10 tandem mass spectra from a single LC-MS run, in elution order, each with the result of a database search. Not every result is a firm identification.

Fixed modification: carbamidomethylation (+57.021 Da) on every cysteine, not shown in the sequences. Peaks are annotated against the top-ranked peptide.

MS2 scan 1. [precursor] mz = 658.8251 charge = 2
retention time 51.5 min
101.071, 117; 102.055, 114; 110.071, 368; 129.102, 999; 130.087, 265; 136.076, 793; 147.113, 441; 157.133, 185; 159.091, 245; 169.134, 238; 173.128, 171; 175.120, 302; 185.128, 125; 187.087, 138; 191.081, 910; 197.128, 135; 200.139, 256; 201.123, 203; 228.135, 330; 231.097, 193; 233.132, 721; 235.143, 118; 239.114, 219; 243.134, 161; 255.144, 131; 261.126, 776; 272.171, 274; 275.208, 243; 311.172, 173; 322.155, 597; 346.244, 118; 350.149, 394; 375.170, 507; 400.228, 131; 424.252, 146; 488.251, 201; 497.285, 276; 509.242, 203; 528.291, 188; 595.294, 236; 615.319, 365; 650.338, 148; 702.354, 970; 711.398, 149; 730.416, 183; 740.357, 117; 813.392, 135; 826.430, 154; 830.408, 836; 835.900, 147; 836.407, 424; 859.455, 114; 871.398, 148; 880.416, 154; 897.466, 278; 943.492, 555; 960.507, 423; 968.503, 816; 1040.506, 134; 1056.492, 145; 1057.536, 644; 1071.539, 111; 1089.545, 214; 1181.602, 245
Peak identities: none made
Candidates: not identified
Neutral mass: 1315.636 Da

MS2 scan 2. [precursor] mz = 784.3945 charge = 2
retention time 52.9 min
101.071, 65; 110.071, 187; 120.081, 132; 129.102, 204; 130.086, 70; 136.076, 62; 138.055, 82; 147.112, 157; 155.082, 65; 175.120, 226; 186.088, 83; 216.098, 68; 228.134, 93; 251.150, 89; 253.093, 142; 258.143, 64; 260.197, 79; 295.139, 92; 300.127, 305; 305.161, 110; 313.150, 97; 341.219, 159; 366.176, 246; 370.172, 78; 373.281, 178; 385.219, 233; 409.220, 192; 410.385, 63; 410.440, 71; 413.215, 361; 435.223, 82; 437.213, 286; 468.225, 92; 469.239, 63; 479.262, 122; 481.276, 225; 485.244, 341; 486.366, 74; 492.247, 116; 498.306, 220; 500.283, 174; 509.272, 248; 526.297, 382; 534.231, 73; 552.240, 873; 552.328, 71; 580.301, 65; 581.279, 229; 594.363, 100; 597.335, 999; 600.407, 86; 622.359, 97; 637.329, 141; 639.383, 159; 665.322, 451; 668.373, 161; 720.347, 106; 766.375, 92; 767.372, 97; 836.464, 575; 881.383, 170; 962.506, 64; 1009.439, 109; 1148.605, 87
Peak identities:
  101.07 a2
  120.08 immonium F
  129.10 y1-H2O
  130.09 y1-NH3
  147.11 y1
  216.10 b3
  258.14 y2-NH3
  295.14 internal-PSQ-H2O
  313.15 internal-PSQ
  370.17 internal-GPSQ
  385.22 y3-H2O
  500.28 y4
  597.34 y5
  668.37 y6
  836.46 y8
  1148.61 y11
Candidates:
#1 AGSFGPSQPAAPPQQK (fairly confident, 90%)
Precursor error: -2.9 ppm; Source protein: Intersectin 1 (SH3 domain protein) (DPMN_052598, A0A9D4HPG9); Neutral mass: 1566.774 Da

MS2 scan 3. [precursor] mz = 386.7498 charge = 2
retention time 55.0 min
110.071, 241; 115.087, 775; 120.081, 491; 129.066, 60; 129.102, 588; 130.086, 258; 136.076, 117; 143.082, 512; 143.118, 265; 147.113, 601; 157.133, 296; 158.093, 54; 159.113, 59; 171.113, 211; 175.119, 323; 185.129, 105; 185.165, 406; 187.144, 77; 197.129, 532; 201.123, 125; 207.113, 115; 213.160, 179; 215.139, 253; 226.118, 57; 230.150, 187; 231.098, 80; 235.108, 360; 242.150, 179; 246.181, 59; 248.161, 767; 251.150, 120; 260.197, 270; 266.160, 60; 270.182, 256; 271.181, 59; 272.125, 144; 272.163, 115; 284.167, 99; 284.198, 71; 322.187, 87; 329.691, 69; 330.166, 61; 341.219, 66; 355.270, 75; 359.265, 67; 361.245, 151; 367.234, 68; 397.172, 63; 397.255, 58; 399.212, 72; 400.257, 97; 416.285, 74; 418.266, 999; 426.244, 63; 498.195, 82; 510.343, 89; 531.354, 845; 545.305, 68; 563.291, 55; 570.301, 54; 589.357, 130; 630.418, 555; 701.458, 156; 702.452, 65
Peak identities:
  115.09 a2
  129.10 y1-H2O
  130.09 y1-NH3
  143.08 b2
  143.12 internal-AV-CO
  147.11 y1
  171.11 internal-AV
  185.17 internal-VI-CO
  187.14 internal-LT-CO
  197.13 internal-LT-H2O
  201.12 y4-NH3²⁺
  213.16 internal-VI
  215.14 internal-LT
  230.15 y2-H2O
  242.15 b3
  248.16 y2
  270.18 internal-VIG
  284.20 internal-AVI
  341.22 internal-AVIG
  361.25 y3
  400.26 y4-H2O
  418.27 y4
  531.35 y5
  630.42 y6
  701.46 y7
Candidates:
#1 AAVIGLTK (confident, 98%)
Precursor error: -0.5 ppm; Source protein: Dehydrogenase/reductase SDR family member 6 (DPMN_040929, A0A9D4CWX6); Neutral mass: 771.485 Da

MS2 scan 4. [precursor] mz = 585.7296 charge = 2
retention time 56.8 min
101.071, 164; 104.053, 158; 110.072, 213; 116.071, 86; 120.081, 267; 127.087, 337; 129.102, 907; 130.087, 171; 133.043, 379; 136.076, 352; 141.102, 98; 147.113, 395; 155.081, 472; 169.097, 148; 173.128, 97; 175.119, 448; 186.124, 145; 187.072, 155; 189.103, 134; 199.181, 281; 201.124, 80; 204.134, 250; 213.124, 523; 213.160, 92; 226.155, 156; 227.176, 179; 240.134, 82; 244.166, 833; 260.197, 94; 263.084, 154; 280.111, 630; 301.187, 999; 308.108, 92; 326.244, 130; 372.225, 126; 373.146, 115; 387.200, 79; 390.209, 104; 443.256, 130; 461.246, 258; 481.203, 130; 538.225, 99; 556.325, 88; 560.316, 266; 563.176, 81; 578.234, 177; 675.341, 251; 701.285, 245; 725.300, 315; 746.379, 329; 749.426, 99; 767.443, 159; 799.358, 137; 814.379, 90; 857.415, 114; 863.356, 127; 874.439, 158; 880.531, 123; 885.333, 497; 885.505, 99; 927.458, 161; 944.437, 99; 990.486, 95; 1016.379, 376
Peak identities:
  104.05 immonium M
  127.09 a2
  133.04 immonium C(cam)
  155.08 b2
  175.12 y1
  725.30 y5
  885.33 y6
  1016.38 y7
Candidates:
#1 GPMCM[Oxidation]DCKR (leaning, 65%)
#2 none of these (doubtful, 35%)
Neutral mass: 1169.445 Da

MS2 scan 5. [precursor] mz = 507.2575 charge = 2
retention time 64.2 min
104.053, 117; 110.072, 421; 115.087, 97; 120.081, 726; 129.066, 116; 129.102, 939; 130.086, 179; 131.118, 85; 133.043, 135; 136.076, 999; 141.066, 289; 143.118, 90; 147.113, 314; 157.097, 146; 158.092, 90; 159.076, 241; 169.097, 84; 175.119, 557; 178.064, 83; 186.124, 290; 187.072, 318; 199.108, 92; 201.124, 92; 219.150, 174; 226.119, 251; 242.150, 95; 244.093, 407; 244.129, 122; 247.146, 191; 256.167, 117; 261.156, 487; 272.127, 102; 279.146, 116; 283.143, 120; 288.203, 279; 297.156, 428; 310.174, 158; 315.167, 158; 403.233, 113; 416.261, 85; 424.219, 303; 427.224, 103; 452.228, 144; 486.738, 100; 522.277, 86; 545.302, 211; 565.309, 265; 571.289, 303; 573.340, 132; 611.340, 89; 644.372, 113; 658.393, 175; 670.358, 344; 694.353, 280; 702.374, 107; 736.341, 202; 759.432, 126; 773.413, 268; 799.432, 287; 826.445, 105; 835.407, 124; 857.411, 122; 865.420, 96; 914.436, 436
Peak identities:
  129.10 a2
  136.08 immonium Y
  157.10 b2
  158.09 y1-NH3
  175.12 y1
  452.23 y3
  565.31 y4
  694.35 y5
  857.41 y6
  914.44 y7
Candidates:
#1 VGYELYNR (fairly confident, 95%)
Precursor error: +2.6 ppm; Source protein: Uncharacterized protein (DPMN_071615, A0A9D3Z4W5); Neutral mass: 1012.500 Da

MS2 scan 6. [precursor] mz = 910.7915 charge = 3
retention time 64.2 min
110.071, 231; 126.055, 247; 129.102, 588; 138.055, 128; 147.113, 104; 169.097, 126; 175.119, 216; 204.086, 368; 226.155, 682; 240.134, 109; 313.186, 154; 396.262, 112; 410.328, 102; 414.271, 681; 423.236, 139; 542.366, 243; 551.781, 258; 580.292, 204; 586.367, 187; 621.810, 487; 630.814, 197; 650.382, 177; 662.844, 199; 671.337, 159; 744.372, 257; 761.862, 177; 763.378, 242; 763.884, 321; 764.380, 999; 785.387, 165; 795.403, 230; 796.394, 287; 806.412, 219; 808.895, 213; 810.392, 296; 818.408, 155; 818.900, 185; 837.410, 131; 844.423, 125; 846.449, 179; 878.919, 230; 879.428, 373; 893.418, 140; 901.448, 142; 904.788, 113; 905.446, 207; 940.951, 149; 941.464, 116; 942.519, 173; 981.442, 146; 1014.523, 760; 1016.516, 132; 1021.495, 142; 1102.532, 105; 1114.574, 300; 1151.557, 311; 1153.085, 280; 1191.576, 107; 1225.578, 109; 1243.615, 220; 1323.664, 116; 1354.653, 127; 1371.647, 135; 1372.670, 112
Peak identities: none made
Candidates: unassigned
Neutral mass: 2729.353 Da

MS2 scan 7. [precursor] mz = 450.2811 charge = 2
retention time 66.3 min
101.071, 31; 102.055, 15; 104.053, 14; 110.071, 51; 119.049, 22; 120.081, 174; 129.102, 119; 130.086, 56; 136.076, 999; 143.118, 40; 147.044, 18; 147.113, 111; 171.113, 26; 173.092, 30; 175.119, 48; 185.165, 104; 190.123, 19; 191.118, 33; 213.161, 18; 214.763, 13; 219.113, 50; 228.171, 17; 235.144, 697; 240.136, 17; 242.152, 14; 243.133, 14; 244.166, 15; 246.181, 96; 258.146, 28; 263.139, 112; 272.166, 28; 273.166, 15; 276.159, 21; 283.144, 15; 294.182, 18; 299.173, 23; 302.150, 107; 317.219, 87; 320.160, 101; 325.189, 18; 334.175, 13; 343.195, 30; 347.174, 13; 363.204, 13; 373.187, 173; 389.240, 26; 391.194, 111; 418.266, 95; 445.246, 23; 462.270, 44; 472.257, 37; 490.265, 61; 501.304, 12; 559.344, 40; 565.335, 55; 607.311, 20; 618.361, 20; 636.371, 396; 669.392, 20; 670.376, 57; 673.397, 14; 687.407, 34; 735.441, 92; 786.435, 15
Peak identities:
  101.07 immonium Q
  102.06 immonium E
  129.10 y1-H2O
  130.09 y1-NH3
  147.11 y1
  185.17 a2
  213.16 b2
  258.15 y2-H2O
  276.16 y2
  389.24 y3
  559.34 y5
  669.39 y6-H2O
  670.38 y6-NH3
  687.41 y6
  735.44 b7-H2O
Candidates:
#1 VIQGLLEK (leaning, 80%)
#2 none of these (doubtful, 20%)
Neutral mass: 898.548 Da

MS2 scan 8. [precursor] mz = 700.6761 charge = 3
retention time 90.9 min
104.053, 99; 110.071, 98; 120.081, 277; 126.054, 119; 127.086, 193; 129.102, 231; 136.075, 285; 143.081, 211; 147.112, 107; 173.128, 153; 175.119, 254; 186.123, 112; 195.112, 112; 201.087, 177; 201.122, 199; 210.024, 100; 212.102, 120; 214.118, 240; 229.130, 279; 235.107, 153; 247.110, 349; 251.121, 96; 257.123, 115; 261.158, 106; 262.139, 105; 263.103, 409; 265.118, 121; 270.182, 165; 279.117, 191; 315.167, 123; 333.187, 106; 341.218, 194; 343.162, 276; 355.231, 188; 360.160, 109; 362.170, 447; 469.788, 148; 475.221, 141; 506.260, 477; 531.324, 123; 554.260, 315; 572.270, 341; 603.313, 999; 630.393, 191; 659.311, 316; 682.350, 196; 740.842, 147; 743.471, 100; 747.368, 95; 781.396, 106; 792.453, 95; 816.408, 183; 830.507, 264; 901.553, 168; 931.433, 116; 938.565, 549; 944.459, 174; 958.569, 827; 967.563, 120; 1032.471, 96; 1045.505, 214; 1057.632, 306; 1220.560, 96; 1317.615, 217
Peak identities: none made
Candidates: unknown
Neutral mass: 2099.006 Da
Seems to contain ions of: AAAEVGASLVVVGTR/2 at m/z 700.40, with b2 143.08, y1 175.12, b3 214.12, y3 333.19, b4 343.16, y5 531.32, y6 630.39, y8 830.51, y9 901.55, y10 958.57, y11 1057.63

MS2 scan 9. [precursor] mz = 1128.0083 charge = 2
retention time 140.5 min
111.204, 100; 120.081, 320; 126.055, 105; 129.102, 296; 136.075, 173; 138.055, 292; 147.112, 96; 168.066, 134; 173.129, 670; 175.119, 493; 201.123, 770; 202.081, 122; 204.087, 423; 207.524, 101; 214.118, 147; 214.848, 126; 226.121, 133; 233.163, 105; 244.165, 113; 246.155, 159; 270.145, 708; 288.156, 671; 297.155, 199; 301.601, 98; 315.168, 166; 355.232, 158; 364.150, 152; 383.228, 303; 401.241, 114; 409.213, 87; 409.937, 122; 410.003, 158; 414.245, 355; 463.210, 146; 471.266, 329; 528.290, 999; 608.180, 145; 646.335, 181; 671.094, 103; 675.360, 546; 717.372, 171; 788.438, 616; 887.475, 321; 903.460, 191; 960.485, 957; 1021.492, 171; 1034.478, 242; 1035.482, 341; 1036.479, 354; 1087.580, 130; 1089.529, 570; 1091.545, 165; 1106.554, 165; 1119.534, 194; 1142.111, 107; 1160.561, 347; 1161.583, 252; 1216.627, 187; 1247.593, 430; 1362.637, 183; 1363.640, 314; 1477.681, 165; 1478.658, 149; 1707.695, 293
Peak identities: none made
Candidates: unknown
Neutral mass: 2254.002 Da

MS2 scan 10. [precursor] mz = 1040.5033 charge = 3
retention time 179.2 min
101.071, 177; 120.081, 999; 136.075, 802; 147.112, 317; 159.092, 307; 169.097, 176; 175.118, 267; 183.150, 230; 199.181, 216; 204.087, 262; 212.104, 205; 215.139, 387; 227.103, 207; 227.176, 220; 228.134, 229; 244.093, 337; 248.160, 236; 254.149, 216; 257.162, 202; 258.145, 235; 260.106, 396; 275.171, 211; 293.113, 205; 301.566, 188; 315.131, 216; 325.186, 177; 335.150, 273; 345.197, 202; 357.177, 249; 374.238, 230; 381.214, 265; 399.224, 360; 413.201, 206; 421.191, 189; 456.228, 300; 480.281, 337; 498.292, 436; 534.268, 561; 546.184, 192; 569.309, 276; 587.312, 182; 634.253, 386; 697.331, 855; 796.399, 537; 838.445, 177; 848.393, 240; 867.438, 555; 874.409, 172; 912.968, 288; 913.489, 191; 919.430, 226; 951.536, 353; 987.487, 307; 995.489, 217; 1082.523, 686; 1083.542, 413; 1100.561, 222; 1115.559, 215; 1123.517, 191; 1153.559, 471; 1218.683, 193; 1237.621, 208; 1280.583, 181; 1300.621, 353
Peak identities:
  101.07 immonium Q
  120.08 immonium F
  136.08 immonium Y
  147.11 y1
  212.10 b3-CH4SO
  257.16 y2-H2O
  258.15 y2-NH3
  275.17 y2
  315.13 internal-NEA
  325.19 b4-CH4SO
  357.18 internal-EIN
  374.24 y3
  399.22 internal-IADV
  534.27 y4
  697.33 y5
  796.40 y6
  867.44 y7
  995.49 y8
  1082.52 y9
  1153.56 y10
  1300.62 y11
Candidates:
#1 M[Oxidation]AGLTIADVDIFEINEAFASQAVYCVQK (fairly confident, 90%)
Precursor error: -3.5 ppm; Neutral mass: 3118.488 Da

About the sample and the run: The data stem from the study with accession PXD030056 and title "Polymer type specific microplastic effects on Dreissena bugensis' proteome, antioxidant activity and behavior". Species of origin: Dreissena rostriformis bugensis. Recorded for this sample: material: digestive gland. Proteolytic enzyme: trypsin. Instrument | Q Exactive HF-X.